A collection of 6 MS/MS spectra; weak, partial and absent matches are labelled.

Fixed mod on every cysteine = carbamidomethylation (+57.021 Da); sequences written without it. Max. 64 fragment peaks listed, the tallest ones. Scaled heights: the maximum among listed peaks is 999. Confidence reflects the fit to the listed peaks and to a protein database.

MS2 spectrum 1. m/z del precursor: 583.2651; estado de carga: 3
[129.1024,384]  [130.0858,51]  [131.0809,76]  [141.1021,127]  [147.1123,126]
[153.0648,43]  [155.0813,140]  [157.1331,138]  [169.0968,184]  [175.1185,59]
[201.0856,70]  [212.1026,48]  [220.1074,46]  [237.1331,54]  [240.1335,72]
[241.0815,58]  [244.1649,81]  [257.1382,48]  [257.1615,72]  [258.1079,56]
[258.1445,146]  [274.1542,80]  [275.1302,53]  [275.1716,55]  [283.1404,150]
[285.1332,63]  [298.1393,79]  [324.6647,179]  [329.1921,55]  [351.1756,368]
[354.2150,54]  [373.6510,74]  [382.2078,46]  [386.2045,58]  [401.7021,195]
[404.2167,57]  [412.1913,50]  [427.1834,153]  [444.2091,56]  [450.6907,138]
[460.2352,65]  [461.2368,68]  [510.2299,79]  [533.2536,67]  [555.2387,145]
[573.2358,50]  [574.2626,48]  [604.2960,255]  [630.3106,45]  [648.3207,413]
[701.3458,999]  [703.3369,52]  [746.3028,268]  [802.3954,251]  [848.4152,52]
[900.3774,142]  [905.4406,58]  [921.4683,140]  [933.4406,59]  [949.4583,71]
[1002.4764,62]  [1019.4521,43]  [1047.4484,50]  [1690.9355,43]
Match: VHRAS[Phospho]DPGFPAEEQK [confident]
Theoretical neutral mass: 1746.7727 Da
Fragment annotation:
701.3458	y6
648.3207	b6-H3PO4
129.1024	y1-H2O
351.1756	y6(2+)
746.3028	b6
604.2960	y5
802.3954	b8-H3PO4
401.7021	b8-H3PO4(2+)
169.0968	int PA
324.6647	b6-H3PO4(2+)
427.1834	int PAEE
258.1445	y2-NH3
555.2387	int PAEEQ
900.3774	b8
155.0813	int PG
450.6907	b8(2+)
141.1021	int PA-CO
147.1123	y1
298.1393	int PAE
373.6510	b6(2+)
257.1615	y2-H2O
949.4583	b9-H3PO4
201.0856	int AE
533.2536	y4
1002.4764	y9
905.4406	y8
386.2045	y3-H2O
404.2167	y3
444.2091	y8-H2O(2+)
258.1079	int EQ
275.1716	y2
237.1331	b2
848.4152	y7
130.0858	y1-NH3
1047.4484	b9
1019.4521	a9

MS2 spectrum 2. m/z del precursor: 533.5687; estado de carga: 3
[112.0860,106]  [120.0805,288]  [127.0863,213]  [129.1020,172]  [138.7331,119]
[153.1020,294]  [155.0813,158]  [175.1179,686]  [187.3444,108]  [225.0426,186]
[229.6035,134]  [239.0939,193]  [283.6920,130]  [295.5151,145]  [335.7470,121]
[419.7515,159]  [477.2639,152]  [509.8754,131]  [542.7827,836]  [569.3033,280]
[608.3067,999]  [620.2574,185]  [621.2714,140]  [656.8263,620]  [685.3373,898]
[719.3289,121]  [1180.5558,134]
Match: MGPMMDRLPS[Phospho]VER [confident]
Theoretical neutral mass: 1597.6816 Da
Fragment annotation:
608.3067	y10-H3PO4(2+)
685.3373	y12-H3PO4(2+)
542.7827	y9-H3PO4(2+)
175.1179	y1
656.8263	y11-H3PO4(2+)
569.3033	y5-H3PO4
127.0863	int GP-CO
419.7515	y7-H3PO4(2+)
155.0813	int GP
477.2639	y8-H3PO4(2+)
112.0860	imm(R-NH3)

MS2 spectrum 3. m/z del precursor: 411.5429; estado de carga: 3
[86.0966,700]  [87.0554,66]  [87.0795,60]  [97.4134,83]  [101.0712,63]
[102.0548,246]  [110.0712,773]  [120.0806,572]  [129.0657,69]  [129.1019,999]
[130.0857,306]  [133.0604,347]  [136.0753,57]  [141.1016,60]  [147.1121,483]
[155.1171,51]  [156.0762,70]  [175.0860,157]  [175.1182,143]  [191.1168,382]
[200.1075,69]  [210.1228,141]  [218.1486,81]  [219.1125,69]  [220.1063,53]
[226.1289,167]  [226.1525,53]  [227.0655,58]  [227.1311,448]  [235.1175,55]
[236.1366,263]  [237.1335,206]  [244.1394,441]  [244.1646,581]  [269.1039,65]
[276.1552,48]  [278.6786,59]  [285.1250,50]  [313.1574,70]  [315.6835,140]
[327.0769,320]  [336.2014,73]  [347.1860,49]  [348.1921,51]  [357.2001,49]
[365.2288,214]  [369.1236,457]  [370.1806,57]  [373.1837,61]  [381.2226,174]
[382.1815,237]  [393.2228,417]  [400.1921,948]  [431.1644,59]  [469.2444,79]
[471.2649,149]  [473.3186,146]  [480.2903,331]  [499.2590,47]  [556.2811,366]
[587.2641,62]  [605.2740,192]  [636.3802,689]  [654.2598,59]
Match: RSS[Phospho]SVGVVHPK [tentative]; RSSS[Phospho]VGVVHPK [doubtful]; RS[Phospho]SSVGVVHPK [doubtful]
The doubt is over which residue is modified.
Fragment annotation for the first candidate:
129.1019	y1-H2O
400.1921	b4-H3PO4
110.0712	imm(H)
636.3802	y6
244.1646	y2
147.1121	y1
244.1394	b2
393.2228	int GVVH
191.1168	y3(2+)
556.2811	b6-H3PO4
480.2903	y4
130.0857	y1-NH3
237.1335	int VH
381.2226	y3
226.1289	b2-H2O
336.2014	int VVH
313.1574	b3-H3PO4
654.2598	b6
235.1175	int HP
226.1525	y2-H2O
499.2590	b5-H3PO4

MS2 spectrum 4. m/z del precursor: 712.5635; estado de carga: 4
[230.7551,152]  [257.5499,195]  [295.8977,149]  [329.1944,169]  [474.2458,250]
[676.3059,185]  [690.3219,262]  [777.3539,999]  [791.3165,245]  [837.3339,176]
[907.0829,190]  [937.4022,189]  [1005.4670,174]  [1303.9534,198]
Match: unassigned

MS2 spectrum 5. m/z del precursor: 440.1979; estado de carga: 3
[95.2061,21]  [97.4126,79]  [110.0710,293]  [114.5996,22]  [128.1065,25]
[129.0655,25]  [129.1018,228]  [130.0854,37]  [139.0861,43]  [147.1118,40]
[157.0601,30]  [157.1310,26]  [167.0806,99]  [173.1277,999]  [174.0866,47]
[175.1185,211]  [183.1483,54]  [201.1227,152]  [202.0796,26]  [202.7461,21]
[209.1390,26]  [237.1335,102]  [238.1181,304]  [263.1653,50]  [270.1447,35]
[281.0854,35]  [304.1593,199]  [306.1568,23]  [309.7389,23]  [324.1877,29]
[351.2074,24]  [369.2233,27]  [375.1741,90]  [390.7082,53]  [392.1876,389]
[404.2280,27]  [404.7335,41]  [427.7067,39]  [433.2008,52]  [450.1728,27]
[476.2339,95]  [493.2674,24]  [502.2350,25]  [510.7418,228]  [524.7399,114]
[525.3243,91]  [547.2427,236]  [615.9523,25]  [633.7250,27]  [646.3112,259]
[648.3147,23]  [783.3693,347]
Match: SLS[Phospho]PAHVNEER [confident]
Theoretical neutral mass: 1317.5714 Da
Fragment annotation:
173.1277	a2
392.1876	y6(2+)
783.3693	y6
110.0710	imm(H)
646.3112	y5
547.2427	y4
510.7418	y9-H3PO4(2+)
175.1185	y1
304.1593	y2
201.1227	b2
237.1335	int HV
476.2339	y8(2+)
433.2008	y3
427.7067	y7(2+)
270.1447	b3-H3PO4
281.0854	int LS[Phospho]
209.1390	int HV-CO
306.1568	int PAH
648.3147	int PAHVNE

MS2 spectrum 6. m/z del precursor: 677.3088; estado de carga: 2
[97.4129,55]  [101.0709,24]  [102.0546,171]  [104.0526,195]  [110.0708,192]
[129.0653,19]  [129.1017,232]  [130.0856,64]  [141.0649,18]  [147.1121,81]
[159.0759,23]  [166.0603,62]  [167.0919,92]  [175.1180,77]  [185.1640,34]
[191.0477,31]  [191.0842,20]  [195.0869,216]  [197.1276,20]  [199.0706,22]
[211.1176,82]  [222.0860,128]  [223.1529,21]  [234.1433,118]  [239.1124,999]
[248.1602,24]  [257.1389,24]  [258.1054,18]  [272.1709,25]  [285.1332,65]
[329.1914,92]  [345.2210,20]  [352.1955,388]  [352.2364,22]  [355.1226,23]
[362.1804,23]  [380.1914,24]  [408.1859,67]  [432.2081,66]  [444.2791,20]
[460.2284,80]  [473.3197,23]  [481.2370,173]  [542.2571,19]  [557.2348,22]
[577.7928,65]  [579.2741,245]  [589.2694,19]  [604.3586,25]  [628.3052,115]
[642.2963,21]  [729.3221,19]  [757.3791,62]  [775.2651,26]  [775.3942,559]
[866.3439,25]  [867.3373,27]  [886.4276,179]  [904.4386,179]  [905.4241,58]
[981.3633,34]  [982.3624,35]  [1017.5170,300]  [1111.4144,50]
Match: THIEPVFS[Phospho]ESK [confident]
Theoretical neutral mass: 1352.6013 Da
Fragment annotation:
239.1124	b2
775.3942	y7-H3PO4
352.1955	b3
1017.5170	y9-H3PO4
579.2741	y5-H3PO4
129.1017	y1-H2O
110.0708	imm(H)
904.4386	y8-H3PO4
481.2370	b4
102.0546	imm(E)
234.1433	y2
211.1176	a2
147.1121	y1
432.2081	y4-H3PO4
577.7928	y10-H3PO4(2+)
130.0856	y1-NH3
380.1914	int HIE
362.1804	int HIE-H2O
197.1276	int PV

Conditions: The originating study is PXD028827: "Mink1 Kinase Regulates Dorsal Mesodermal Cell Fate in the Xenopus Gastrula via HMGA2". The sample analysed here came from Xenopus tropicalis. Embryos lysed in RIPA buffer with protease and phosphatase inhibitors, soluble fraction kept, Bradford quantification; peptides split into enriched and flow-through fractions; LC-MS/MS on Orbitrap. The experiment used LTQ Orbitrap Elite as its mass spectrometer.